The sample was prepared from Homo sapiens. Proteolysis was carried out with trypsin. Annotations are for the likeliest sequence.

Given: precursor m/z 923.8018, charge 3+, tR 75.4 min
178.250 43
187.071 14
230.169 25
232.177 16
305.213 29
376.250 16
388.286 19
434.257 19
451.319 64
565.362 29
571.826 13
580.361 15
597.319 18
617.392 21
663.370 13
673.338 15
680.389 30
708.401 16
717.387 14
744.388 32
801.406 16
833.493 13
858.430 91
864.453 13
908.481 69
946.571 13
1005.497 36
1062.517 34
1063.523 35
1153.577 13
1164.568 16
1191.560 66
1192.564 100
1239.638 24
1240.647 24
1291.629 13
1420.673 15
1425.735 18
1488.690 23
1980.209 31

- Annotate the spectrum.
  y1 +K[TMTpro] (451.319), y2 +N (565.362), y3 +D (680.389), y5 +PM (908.481), b1 +[TMTpro]-E (434.257), b2 +Y (597.319), b3 +F (744.388), b4 +G (801.406), b5 +G (858.430), b6 +F (1005.497), b7 +G (1062.517), b8 +E (1191.560), b11-18 (1488.690), GE internal (187.071), whole tag (305.213), b7 M+1 (1063.523)

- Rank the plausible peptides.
  [TMTpro]-EYFGGFGEVESIELPMDNK[TMTpro] 0.99

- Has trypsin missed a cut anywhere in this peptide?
  None.

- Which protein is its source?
  Heterogeneous nuclear ribonucleoprotein D0 (HNRNPD, Q14103), residues 200 to 218.

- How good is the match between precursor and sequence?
  A theoretical m/z of 923.8028 puts the error at -1.0 ppm.